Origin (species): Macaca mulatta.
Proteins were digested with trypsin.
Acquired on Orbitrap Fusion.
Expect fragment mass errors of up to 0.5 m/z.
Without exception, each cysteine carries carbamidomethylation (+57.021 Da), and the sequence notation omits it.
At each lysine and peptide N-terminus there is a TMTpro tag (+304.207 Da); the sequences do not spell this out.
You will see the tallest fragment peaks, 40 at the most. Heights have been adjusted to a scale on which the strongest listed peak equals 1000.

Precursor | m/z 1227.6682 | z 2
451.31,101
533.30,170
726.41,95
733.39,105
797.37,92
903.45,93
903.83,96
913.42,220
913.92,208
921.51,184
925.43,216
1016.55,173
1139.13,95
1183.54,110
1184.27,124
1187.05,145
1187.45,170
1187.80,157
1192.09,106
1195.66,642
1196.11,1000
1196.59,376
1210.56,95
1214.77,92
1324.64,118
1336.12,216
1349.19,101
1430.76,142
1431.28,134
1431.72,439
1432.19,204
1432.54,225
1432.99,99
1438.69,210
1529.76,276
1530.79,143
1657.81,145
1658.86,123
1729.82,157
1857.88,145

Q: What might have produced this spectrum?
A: LDLQEINNWVQAQM(ox)K, probability 99%

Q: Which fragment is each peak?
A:
  451.31 y1
  533.30 b2
  726.41 y3
  797.37 y4
  903.45 b5
  925.43 y5
  1016.55 b6
  1210.56 y7
  1324.64 y8
  1430.76 b9
  1438.69 y9
  1529.76 b10
  1530.79 b10 iso1
  1657.81 b11
  1658.86 b11 iso1

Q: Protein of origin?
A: Serpin family F member 1 (SERPINF1, F6ZGR2), residues 175 to 189 (shared; other genes: 1).

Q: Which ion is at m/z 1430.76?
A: At m/z 1430.76: b9, corresponding to the first 9 residues (LDLQEINNW), charge 1+.

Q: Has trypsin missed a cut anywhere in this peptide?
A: None.

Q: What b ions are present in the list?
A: b2, b5, b6, b9, b10 and b11.